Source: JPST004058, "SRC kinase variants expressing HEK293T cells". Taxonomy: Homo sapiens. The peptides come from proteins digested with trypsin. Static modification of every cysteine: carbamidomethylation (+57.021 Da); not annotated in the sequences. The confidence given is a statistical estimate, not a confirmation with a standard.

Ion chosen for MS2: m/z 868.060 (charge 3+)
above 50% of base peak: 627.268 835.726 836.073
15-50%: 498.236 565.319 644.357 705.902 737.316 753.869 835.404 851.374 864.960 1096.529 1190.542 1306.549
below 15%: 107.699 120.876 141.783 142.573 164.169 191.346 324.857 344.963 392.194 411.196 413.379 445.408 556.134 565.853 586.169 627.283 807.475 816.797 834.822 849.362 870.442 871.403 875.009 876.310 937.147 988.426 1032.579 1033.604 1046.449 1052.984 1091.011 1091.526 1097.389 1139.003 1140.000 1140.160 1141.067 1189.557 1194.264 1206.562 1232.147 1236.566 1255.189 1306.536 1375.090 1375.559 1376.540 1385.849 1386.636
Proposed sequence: SHVSSEPY(+79.97)EPIS(+79.97)PPQVPVVHEK
Confidence: 0.90
Mods: phosphorylation on Y8 and phosphorylation on S12; Monoisotopic mass: 2601.1554 Da; Share of listed intensity explained: 27%; Bonds covered: 9 of 21; Protein match: Nuclear receptor corepressor 1 (NCOR1, O75376); Protein positions: 2140-2161; Neutral mass: 2601.158 Da
What each peak is: 807.475: y7, 1032.579: y9, 565.319: y10++, 1052.984: y17++, 1140.000: y19++, 1189.557: y20++, 411.196: b4, 498.236: b5, 627.268: b6, 1306.536: b11, 1091.011: y19-H3PO4++, 1375.559: b12-H3PO4, 849.362: b15-H3PO4++, 835.404: precursor-H3PO4+++